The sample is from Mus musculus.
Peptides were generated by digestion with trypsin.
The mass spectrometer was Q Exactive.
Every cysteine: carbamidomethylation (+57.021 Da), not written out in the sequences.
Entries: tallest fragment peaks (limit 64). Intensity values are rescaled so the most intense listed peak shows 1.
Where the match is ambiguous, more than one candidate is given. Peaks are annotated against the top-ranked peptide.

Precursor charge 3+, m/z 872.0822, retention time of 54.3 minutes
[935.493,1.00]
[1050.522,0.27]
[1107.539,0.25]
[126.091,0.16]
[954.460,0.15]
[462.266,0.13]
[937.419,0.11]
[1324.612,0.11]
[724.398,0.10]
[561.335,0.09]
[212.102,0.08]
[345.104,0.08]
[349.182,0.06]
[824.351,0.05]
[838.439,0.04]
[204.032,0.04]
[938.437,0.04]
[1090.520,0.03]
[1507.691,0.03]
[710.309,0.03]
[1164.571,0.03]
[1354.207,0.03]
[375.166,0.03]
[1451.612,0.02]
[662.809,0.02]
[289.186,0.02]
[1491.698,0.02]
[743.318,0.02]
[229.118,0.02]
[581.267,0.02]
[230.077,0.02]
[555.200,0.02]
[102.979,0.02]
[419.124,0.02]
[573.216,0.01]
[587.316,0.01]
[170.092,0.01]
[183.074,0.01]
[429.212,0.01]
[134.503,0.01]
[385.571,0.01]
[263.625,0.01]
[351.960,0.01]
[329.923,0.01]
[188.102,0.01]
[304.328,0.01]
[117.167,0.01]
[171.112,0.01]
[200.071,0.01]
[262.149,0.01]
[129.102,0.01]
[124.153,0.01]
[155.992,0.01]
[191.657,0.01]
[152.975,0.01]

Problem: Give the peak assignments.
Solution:
mz,ion
262.149,y2+
349.182,y3+
462.266,y4+
561.335,y5+
724.398,y6+
838.439,y7+
935.493,y8+
1050.522,y9+
1507.691,y14+
581.267,b5+
710.309,b6+
824.351,b7+
1107.539,b9+
1164.571,b10+
1090.520,b9-NH3+
212.102,int. PN
229.118,int. DL
230.077,int. GGD
345.104,int. GGDD
375.166,int. PNY
587.316,int. PNYVL
126.091,immonium K(ac)-NH3

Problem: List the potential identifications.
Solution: TDLNHENLK[Acetyl]GGDDLDPNYVLSSR
Match probability: 0.99

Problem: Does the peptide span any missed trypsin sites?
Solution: No missed sites.

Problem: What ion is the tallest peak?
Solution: The peak at m/z 935.493 belongs to y8+, i.e. the last 8 residues (PNYVLSSR), charge 1+.

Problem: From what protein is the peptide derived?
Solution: Creatine kinase M-type (Ckm, P07310), residues 108 to 130.

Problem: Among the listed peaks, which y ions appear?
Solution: y2, y3, y4, y5, y6, y7, y8, y9 and y14.